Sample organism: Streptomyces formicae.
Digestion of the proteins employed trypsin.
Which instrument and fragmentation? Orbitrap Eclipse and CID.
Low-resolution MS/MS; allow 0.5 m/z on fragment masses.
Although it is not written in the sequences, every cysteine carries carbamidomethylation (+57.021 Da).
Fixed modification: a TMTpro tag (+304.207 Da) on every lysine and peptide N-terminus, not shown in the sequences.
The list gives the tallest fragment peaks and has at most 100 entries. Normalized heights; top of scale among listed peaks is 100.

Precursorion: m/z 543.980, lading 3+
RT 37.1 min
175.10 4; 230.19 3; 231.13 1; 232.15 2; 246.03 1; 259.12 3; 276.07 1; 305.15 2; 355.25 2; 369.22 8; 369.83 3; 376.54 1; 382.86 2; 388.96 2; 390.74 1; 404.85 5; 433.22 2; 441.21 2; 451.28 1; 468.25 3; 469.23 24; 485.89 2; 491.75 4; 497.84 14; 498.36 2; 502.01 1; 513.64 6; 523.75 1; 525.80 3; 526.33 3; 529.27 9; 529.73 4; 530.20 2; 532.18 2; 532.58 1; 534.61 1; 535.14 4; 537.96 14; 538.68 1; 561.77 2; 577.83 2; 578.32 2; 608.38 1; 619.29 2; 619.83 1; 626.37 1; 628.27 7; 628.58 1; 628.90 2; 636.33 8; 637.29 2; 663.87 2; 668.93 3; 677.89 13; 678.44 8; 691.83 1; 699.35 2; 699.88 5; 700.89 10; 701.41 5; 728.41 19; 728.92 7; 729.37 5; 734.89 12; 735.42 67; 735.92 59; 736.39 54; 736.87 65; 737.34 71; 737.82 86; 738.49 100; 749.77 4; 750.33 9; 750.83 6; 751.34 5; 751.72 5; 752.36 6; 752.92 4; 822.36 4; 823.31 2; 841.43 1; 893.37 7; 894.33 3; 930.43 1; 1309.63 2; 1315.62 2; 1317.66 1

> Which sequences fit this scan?
KAGECTVTR
ID confidence: very high
Lower-ranked matches: nothing close

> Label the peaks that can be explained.
737.34 b1 | 728.41 b8++ | 537.96 precursor-H2O+++ | 497.84 b4++ | 677.89 b7++ | 636.33 y5 | 369.22 b1++ | 628.27 b6++ | 893.37 y8 | 404.85 b2++ | 822.36 y7 | 175.10 y1 | 894.33 y8 13C | 259.12 y2-NH3 | 668.93 b7-H2O++ | 637.29 y5 13C | 823.31 y7 13C | 577.83 b5++

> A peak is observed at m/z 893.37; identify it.
The peak at m/z 893.37 is y8: the last 8 residues (AGECTVTR), charge 1+.

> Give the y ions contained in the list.
y1, y5, y7 and y8.

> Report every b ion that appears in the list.
b1, b2, b4, b5, b6, b7 and b8.